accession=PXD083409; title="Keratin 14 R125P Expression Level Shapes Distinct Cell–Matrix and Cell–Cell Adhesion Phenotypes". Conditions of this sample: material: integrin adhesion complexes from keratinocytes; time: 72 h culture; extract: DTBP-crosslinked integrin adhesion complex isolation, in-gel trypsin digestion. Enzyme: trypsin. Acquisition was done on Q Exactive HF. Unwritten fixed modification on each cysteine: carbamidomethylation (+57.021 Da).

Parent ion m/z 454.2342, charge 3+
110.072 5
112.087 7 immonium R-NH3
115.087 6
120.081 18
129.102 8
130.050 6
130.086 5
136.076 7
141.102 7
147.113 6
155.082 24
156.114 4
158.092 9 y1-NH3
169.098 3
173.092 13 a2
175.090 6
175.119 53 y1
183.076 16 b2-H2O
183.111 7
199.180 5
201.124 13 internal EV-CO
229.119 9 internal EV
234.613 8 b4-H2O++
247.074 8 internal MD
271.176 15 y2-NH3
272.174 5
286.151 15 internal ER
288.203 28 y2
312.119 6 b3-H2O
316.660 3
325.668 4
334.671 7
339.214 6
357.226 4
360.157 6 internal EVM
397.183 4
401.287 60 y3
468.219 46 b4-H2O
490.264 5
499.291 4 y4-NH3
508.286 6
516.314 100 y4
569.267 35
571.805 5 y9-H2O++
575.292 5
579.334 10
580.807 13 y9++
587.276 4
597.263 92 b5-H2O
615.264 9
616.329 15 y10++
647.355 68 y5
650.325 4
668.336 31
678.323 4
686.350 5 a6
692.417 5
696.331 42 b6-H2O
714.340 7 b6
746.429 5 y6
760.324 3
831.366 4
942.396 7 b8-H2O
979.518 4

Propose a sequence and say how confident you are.
EAEREVMDLLR (confidence 99%)

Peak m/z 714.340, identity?
What appears at m/z 714.340 is b6, namely the first 6 residues (EAEREV), charge 1+.

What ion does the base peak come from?
The m/z 516.314 peak is y4, meaning the last 4 residues (DLLR), charge 1+.